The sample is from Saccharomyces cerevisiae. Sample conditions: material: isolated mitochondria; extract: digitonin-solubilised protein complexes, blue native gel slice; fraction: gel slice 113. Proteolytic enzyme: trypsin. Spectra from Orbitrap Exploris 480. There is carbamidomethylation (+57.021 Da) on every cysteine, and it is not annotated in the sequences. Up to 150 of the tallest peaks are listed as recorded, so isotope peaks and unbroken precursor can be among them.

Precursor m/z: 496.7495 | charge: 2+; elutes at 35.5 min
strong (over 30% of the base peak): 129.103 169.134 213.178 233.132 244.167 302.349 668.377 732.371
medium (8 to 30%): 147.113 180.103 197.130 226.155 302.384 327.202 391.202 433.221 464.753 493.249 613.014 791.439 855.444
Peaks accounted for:
- y1, 147.113
- y2, 244.167
- y3, 391.202
- y6, 732.371
- y1-18, 129.103
- y2-18, 226.155
- y3-64, 327.202
- y6-64, 668.377
- b2-64, 197.130
- a2, 233.132
- p-64^2, 464.753
Candidate sequences:
1) M[Oxidation]LNNIM[Oxidation]PK, confident
Molecular formula: C41H73N11O13S2 | Theoretical neutral mass: 991.4831 Da | Mass error: +1.4 ppm | Intensity explained: 62% | Cleavages seen: 4 of 7 | Protein's organism: Saccharomyces cerevisiae | Neutral mass: 991.484 Da | Residues the ladder does not order: M1-L2, N3-I5